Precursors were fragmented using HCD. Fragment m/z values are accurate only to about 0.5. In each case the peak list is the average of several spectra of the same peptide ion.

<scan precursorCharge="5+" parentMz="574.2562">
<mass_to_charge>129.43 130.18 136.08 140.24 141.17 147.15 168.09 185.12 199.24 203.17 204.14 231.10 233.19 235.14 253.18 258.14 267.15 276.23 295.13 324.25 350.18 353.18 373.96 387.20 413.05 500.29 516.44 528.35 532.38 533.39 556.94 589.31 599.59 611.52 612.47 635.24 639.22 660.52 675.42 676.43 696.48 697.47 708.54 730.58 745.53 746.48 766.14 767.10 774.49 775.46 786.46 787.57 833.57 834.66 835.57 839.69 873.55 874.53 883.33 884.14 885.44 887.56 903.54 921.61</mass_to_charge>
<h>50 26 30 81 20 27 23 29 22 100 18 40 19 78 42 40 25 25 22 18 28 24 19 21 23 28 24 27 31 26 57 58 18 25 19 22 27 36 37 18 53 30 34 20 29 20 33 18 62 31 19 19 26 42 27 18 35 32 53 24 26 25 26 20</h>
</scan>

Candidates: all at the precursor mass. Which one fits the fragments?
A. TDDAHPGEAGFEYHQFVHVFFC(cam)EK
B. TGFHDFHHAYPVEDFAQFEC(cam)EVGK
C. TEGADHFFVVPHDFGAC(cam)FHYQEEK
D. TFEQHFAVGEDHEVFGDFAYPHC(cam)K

Best fit: C

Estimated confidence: firm, 99%
Peak annotations: y1 at 147.15 | y2 at 276.23 | y4++ at 267.15 | y5 at 696.48 | y6 at 833.57 | y11++ at 708.54 | y12++ at 766.14 | y13++ at 834.66 | y13+++ at 556.94 | y14++ at 883.33 | y14+++ at 589.31 | b2 at 231.10 | y3-H2O at 387.20 | a2 or y3++ at 203.17 | imm. Y at 136.08 | y5 13C at 697.47